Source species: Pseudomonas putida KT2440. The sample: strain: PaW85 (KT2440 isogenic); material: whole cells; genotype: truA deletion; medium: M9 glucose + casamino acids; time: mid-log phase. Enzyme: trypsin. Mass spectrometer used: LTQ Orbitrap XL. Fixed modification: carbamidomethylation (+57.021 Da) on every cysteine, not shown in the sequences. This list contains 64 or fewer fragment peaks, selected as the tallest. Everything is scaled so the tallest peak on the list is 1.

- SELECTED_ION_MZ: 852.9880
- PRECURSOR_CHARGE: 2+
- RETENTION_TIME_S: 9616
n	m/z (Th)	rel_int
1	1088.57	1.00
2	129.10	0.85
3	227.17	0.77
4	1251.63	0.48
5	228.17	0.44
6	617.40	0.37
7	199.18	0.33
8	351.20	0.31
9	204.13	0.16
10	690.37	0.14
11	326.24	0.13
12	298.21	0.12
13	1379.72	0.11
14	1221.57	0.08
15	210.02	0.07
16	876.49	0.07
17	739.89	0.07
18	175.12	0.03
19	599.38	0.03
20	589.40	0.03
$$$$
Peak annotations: {"y1-H2O": 129.10, "a2": 199.18, "y2": 204.13, "b2": 227.17, "int VK": 228.17, "b3": 326.24, "y3": 351.20, "a5": 589.40, "b5-H2O": 599.38, "b5": 617.40, "y12 2+": 690.37, "y13 2+": 739.89, "y8": 876.49, "y10": 1088.57, "y11": 1251.63, "y12": 1379.72}
Sequences that fit:
1) LLVKYPDNGQLIFGK, 0.99
Mods: none | Error: +0.2 ppm | Explained intensity: 95% | Bond coverage: 7 of 14 | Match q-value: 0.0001 | Protein's organism: Pseudomonas putida